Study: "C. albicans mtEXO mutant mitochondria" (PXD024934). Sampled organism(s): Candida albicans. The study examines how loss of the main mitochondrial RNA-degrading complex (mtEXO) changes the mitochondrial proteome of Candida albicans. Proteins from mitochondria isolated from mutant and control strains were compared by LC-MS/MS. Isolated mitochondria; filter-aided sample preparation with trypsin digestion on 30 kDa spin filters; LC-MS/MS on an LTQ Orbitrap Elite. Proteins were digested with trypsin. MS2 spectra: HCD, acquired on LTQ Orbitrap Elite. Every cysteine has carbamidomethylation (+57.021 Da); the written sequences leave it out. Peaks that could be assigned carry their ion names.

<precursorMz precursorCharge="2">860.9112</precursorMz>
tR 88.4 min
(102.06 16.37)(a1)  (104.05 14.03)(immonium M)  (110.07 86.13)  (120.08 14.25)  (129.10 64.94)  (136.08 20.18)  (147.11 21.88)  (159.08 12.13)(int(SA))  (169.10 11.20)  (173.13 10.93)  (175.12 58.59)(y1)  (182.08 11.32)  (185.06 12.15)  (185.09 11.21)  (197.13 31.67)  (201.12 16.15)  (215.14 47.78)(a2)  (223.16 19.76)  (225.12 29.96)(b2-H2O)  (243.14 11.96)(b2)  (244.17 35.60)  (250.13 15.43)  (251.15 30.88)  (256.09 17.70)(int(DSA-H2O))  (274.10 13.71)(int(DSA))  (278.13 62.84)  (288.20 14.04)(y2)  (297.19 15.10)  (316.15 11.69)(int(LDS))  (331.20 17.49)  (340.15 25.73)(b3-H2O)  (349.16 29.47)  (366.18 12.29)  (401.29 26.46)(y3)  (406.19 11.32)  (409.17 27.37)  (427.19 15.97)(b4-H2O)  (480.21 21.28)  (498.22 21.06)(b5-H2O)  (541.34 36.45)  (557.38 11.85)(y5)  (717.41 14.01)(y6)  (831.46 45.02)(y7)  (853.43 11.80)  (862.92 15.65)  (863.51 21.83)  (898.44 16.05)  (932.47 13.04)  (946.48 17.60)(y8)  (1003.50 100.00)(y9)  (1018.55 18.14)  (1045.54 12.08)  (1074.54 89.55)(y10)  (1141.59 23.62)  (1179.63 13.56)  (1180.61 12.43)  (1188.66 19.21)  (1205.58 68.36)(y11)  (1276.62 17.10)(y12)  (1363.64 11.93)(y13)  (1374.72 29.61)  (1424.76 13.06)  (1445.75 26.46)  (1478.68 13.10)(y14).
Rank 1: ELDSAMAGDNCGVLLR
Chance of being right: 99%
Monoisotopic mass: 1719.7920 Da | Precursor mass error: +9.2 ppm | Matched intensity: 45% | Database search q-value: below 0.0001 | Neutral mass: 1719.808 Da | Order not shown by the fragments: E1-L2, G12-V13